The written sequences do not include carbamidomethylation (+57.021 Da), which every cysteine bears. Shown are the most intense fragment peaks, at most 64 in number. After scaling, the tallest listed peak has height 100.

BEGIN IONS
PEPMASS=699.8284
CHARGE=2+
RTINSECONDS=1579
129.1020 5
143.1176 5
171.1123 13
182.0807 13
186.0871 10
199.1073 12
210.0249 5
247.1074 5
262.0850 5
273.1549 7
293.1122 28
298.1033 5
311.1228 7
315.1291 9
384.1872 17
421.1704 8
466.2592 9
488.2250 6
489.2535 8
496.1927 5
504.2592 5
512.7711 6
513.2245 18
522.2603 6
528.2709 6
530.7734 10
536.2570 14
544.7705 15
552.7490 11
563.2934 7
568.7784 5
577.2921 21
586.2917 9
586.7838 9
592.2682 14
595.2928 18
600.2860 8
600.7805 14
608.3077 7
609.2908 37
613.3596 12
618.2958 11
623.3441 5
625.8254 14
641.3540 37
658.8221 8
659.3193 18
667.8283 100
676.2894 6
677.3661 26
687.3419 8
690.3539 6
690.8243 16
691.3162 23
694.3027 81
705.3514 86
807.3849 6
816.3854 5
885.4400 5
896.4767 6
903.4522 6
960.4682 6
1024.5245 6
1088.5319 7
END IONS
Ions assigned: 182.0807 y1 | 311.1228 y2 | 694.3027 y6 | 807.3849 y7 | 592.2682 b4 | 705.3514 b5 | 903.4522 b7 | 960.4682 b8 | 1088.5319 b9 | 544.7705 b9^2+ | 609.2908 b10^2+ | 293.1122 y2-H2O | 421.1704 y3-H2O | 676.2894 y6-H2O | 528.2709 b4-CH4SO | 641.3540 b5-CH4SO | 687.3419 b5-H2O | 885.4400 b7-H2O | 896.4767 b8-CH4SO | 536.2570 b9-NH3^2+ | 600.2860 b10-H2O^2+ | 600.7805 b10-NH3^2+ | 667.8283 precursor-CH4SO^2+ | 690.8243 precursor-H2O^2+ | 691.3162 precursor-NH3^2+ | 171.1123 internal PT-CO | 186.0871 internal GQ | 199.1073 internal PT | 315.1291 internal GQE | 384.1872 internal PTGQ
Peptide: RCM(ox)KIPTGQEY (99%)
Bonds covered: 6 of 10; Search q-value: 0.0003; From protein: Calcium/calmodulin-dependent protein kinase type II subunit delta (CAMK2D, Q13557); Protein positions: 30-40; Taxon: Homo sapiens; Cleavage: one end was not made by the enzyme

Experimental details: The sample was obtained from Homo sapiens. Recorded for this sample: material: prefrontal cortex, sarkosyl-insoluble filament extract; clinical group: FTLD-TDP type C; extract: sarkosyl-insoluble, chymotrypsin digest; fraction: 2. Protease: chymotrypsin. MS instrument: Q Exactive Plus | fragmentation: HCD.